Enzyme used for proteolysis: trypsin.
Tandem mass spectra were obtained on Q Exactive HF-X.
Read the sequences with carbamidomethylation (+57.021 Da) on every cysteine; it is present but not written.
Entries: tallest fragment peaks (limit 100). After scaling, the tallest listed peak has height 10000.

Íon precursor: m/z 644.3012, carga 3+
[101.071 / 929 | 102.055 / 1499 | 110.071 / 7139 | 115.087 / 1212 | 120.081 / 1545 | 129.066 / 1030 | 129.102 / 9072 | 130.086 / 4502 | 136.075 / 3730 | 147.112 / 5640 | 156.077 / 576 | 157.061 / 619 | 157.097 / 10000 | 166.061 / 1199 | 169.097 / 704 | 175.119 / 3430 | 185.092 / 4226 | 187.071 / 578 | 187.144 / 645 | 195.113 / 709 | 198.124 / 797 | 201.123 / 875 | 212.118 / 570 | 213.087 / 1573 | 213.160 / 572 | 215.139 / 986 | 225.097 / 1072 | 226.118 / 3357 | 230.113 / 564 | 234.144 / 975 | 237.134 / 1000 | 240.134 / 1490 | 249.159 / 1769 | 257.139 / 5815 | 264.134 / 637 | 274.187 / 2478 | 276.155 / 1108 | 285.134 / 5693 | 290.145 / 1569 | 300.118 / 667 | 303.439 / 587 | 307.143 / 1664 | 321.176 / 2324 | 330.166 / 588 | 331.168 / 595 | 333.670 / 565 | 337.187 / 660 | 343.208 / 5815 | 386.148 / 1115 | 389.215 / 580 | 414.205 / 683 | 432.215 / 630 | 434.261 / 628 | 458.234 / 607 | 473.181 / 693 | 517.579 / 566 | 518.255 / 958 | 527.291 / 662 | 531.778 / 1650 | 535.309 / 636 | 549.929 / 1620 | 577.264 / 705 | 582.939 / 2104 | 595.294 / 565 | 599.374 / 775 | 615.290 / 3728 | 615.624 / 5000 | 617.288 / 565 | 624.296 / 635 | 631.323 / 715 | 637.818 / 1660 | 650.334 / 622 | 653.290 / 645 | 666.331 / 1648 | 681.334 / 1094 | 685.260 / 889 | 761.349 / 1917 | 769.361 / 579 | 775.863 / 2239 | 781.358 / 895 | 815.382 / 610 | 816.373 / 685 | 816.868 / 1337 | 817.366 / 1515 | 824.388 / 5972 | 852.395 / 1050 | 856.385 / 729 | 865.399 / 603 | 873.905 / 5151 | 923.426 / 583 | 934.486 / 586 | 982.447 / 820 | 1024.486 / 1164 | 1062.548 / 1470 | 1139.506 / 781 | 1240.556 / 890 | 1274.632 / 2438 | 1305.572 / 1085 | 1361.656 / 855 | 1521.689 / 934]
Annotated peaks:
147.112	y1
307.143	y2
631.323	y5
934.486	y7
1062.548	y9
531.778	y9^2+
1274.632	y11
637.818	y11^2+
1361.656	y12
681.334	y12^2+
1521.689	y13
761.349	y13^2+
873.905	y15^2+
582.939	y15^3+
615.290	y16^3+
185.092	b2
129.102	y1-H2O
130.086	y1-NH3
816.373	y14-H2O^2+
816.868	y14-NH3^2+
865.399	y15-NH3^2+
264.134	b3-H2O
157.097	a2
300.118	internal SPD
386.148	internal PQC
473.181	internal PQCS
685.260	internal PQCSPD
101.071	Q immonium
120.081	F immonium
615.624	y16^3+ M+1
817.366	y14-NH3^2+ M+1
Rank 1: SPPQCSPDGAFRPVQCK
Est. probability: 99%
Elemental formula: C81H127N25O26S2 | Calculated mass: 1929.8826 Da | Error: -0.4 ppm | Cleavages seen: 10 of 16